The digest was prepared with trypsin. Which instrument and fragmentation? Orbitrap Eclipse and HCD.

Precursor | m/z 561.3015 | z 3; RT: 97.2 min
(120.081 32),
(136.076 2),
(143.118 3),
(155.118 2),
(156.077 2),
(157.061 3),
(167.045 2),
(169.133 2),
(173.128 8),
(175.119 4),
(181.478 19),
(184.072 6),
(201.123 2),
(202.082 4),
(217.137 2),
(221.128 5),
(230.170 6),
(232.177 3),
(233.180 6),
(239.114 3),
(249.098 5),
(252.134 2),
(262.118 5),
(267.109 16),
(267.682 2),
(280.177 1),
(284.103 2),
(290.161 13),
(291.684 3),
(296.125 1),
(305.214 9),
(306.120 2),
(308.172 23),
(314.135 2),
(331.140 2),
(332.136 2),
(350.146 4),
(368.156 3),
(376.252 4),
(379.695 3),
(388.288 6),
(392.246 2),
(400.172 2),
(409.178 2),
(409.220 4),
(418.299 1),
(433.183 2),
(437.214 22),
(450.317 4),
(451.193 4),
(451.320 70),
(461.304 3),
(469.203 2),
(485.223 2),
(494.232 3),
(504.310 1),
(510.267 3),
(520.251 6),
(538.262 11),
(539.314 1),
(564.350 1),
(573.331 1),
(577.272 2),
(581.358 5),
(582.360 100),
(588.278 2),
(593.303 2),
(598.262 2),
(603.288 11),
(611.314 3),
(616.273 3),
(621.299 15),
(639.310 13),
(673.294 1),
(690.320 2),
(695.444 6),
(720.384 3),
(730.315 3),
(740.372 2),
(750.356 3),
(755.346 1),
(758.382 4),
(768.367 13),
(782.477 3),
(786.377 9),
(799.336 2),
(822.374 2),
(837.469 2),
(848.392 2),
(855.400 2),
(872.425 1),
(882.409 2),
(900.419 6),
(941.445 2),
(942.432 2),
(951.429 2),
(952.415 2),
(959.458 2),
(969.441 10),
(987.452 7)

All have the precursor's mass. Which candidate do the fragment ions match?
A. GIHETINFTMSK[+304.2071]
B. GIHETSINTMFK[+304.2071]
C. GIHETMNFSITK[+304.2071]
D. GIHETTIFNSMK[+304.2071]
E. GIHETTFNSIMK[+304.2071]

Choose E, GIHETTFNSIMK[+304.2071]. Counting the matched b and y ions gives 4 for A, 4 for B, 4 for C, 7 for D and 13 for E.

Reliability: 99%
Fragment annotation: 120.081 (Imm-F) | 143.118 (a2) | 173.128 (SI-28 internal) | 184.072 (NS-18 internal) | 201.123 (SI internal) | 202.082 (NS internal) | 239.114 (HE-28 internal) | 249.098 (HE-18 internal) | 262.118 (FN internal) | 267.109 (HE internal) | 280.177 (a3) | 290.161 (b3-18) | 291.684 (y2^2) | 305.214 (tag ion) | 308.172 (b3) | 350.146 (HET-18 internal) | 368.156 (HET internal) | 409.220 (a4) | 437.214 (b4) | 451.320 (y1) | 469.203 (HETT internal) | 485.223 (b9-18^2) | 494.232 (b9^2) | 510.267 (a5) | 520.251 (b5-18) | 538.262 (b5) | 564.350 (y2-18) | 582.360 (y2) | 611.314 (a6) | 621.299 (b6-18) | 639.310 (b6) | 695.444 (y3) | 758.382 (a7) | 768.367 (b7-18) | 782.477 (y4) | 786.377 (b7) | 872.425 (a8) | 882.409 (b8-18) | 900.419 (b8) | 959.458 (a9) | 969.441 (b9-18) | 987.452 (b9)